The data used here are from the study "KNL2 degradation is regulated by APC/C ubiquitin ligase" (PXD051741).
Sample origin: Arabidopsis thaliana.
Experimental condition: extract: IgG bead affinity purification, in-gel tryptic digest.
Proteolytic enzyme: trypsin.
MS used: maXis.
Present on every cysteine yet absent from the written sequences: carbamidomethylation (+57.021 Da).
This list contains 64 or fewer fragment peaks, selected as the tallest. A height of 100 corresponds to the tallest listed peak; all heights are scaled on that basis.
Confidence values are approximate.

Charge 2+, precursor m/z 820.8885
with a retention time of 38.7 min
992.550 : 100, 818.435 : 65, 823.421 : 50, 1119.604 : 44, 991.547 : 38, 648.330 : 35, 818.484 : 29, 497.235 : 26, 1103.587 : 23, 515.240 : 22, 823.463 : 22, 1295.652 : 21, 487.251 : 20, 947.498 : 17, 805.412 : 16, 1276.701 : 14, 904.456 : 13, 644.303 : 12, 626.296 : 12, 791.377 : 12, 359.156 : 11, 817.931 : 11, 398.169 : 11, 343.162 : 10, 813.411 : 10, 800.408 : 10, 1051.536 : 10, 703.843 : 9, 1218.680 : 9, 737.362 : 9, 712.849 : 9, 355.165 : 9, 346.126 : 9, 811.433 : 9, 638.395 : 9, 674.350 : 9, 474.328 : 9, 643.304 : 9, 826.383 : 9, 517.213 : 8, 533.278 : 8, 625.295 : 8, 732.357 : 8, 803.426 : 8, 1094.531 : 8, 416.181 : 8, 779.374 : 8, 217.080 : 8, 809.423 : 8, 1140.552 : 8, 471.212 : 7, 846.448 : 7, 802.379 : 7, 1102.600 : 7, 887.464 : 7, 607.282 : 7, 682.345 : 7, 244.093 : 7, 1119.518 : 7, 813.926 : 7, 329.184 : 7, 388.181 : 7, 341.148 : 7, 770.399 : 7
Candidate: SEEPFFLEEEKEK (90%)
Mods: none
Formula: C74H109N15O27
Matched intensity: 13%
Neutral mass: 1639.762 Da
Peak labels: 217.080 [b2] | 346.126 [b3] | 648.330 [y10++] | 703.843 [y11-H2O++] | 712.849 [y11++] | 791.377 [y6] | 904.456 [y7] | 1051.536 [y8] | 1295.652 [y10]